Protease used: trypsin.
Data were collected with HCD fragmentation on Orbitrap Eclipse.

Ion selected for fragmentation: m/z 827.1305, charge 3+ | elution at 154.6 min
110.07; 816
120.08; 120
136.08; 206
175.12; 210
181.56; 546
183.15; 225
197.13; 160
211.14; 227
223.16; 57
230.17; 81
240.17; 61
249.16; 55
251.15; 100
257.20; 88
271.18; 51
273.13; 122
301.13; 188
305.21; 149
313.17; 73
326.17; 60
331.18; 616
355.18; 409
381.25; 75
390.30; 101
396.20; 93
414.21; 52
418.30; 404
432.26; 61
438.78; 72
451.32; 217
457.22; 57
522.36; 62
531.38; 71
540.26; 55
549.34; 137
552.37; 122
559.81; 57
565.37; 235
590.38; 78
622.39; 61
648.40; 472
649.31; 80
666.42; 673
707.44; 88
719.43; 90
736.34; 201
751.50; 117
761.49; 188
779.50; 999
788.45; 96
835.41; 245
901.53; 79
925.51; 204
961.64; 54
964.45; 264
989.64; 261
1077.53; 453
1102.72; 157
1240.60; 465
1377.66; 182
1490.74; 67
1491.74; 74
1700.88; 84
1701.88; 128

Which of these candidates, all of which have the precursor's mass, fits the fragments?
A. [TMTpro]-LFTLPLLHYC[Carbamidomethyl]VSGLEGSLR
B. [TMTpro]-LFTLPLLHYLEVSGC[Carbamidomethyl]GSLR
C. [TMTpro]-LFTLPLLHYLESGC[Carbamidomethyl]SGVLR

Option: B; peptide: [TMTpro]-LFTLPLLHYLEVSGC[Carbamidomethyl]GSLR. Matched b and y ions per candidate: 13 for A, 17 for B and 14 for C.

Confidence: 0.99
Assignments:
m/z 110.07: H immonium
m/z 120.08: F immonium
m/z 136.08: Y immonium
m/z 175.12: y(1)
m/z 183.15: int LP-CO
m/z 211.14: int LP
m/z 223.16: int LH-CO
m/z 251.15: int LH
m/z 271.18: y(2)-NH3
m/z 273.13: int HY-CO
m/z 301.13: int HY
m/z 305.21: tag ion
m/z 390.30: a(1)
m/z 414.21: int LHY
m/z 418.30: b(1)
m/z 432.26: y(4)
m/z 565.37: b(2)
m/z 648.40: b(3)-H2O
m/z 649.31: y(6)
m/z 666.42: b(3)
m/z 736.34: y(7)
m/z 751.50: a(4)
m/z 761.49: b(4)-H2O
m/z 779.50: b(4)
m/z 835.41: y(8)
m/z 961.64: a(6)
m/z 964.45: y(9)
m/z 989.64: b(6)
m/z 1077.53: y(10)
m/z 1102.72: b(7)
m/z 1240.60: y(11)
m/z 1377.66: y(12)
m/z 1490.74: y(13)
m/z 1491.74: y(13)+i
m/z 1700.88: y(15)
m/z 1701.88: y(15)+i